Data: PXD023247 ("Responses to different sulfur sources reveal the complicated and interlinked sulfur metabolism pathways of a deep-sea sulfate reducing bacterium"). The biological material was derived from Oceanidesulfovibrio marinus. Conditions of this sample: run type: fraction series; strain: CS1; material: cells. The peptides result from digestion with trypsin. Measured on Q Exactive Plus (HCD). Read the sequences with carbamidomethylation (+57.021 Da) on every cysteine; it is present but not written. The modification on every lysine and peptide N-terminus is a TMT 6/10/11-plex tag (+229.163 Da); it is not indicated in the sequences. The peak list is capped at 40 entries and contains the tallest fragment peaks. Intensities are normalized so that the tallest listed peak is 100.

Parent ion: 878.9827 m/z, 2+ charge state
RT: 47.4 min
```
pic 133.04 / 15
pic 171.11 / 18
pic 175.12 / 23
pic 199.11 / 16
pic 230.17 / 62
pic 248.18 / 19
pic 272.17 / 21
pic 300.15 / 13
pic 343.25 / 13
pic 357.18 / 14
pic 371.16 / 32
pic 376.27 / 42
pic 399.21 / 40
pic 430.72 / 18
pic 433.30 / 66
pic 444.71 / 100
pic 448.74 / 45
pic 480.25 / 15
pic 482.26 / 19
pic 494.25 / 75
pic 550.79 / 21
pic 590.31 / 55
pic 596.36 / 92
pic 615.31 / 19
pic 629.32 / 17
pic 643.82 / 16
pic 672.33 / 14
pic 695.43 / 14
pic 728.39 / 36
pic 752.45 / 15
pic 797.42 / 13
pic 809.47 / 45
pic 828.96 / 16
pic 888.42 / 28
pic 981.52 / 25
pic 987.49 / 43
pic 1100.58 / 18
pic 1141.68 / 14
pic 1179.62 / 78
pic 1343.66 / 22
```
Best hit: DTVTATFGDLMK [60%]
Observed mass: 1755.951 Da
What each peak is:
230.17: whole tag
376.27: y1
Another precursor seems to contribute: HDFVCVIEGGLPTGDGGVYGK (3+, m/z 879.13): y2 433.30, b2 482.26, y3 596.36, b3 629.32, y4 695.43, b4 728.39, y5 752.45, y6 809.47, b5 888.42, y8 981.52, b6 987.49, b7 1100.58, y10 1179.62, b10 1343.66